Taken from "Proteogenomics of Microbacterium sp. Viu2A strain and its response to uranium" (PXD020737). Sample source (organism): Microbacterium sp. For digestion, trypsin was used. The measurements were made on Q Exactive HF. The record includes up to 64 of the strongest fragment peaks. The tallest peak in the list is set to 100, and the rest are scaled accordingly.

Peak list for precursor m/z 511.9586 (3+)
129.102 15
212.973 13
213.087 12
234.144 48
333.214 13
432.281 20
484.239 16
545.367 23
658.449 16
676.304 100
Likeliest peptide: AFREGDISLLVVSK - probable, 90%
Modified residues: none
Calculated monoisotopic mass: 1532.8562 Da
Error: -1.5 ppm
Intensity explained: 85%
Order taken from the database: A1-D6, I7-S8, S13-K14
Identified fragments: {"129.102": "y1-H2O", "234.144": "y2", "333.214": "y3", "432.281": "y4", "545.367": "y5", "658.449": "y6", "676.304": "b6"}